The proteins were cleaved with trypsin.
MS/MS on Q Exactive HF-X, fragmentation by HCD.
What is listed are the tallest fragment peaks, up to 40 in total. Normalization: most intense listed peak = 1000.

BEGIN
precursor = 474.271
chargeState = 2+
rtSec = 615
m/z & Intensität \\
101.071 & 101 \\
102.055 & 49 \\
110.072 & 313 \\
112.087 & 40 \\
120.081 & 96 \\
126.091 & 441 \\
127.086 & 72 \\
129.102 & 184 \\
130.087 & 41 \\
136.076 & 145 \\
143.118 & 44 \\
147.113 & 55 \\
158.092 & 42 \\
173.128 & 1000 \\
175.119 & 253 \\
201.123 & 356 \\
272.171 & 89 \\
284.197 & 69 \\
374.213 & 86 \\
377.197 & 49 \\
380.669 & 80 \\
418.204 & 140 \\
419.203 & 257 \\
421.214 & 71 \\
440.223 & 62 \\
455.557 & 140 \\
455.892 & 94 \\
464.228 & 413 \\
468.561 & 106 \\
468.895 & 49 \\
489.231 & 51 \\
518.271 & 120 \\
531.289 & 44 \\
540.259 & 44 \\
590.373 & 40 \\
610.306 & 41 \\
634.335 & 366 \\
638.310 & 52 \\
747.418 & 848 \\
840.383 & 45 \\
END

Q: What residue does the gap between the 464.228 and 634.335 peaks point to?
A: The gap equals 170.107 and corresponds to lysine (K) with acetylation, which has a residue mass of 170.106.

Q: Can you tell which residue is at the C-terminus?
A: Arginine, symbol R.

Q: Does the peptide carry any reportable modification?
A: Yes. Present: acetylation on K4.

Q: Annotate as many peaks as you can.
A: {"y1": 175.119, "y3": 377.197, "y4": 464.228, "y5": 634.335, "y6": 747.418, "y6++": 374.213, "b2": 201.123, "y1-NH3": 158.092, "a2": 173.128, "internal LK[Acetyl]": 284.197, "immonium R-NH3": 112.087, "immonium K(ac)-NH3": 126.091, "immonium K(ac)": 143.118}

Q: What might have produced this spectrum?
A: TVLK[Acetyl]SAMR, probability 99%

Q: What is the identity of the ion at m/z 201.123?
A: The peak at m/z 201.123 is assigned to b2, which represents the first 2 residues (TV), charge 1+.

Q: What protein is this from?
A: histidine kinase (cvnA13, Q9ADJ6), residues 69 to 76.